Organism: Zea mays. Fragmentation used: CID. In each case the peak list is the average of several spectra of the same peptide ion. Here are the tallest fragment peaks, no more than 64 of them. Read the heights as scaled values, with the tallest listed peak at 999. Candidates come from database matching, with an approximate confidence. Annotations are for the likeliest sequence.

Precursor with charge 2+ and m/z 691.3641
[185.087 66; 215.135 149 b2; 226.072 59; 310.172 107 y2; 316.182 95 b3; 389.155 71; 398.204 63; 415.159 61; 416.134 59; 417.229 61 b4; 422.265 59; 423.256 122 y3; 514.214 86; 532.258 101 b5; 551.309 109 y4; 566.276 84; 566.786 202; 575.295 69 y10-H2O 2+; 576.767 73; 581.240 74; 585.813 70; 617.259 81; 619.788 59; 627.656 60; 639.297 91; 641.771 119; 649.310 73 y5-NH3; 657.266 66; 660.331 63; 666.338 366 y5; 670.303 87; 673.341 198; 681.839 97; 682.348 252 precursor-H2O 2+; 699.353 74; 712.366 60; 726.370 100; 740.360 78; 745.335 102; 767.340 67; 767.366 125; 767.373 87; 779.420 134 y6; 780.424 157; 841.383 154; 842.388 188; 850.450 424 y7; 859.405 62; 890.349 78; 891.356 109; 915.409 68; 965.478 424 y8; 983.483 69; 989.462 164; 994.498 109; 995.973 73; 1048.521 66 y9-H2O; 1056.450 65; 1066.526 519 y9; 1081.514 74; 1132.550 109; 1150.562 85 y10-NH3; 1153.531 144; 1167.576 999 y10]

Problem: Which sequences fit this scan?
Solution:
- TITTDALDQLYK (prob. 99%)

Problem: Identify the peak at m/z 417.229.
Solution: The m/z 417.229 peak is b4, meaning the first 4 residues (TITT), charge 1+.

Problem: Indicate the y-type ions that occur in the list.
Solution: y2, y3, y4, y5, y6, y7, y8, y9 and y10.

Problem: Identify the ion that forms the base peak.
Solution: The ion y10 gives the peak at m/z 1167.576; it corresponds to the last 10 residues (TTDALDQLYK), charge 1+.

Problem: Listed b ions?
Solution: b2, b3, b4 and b5.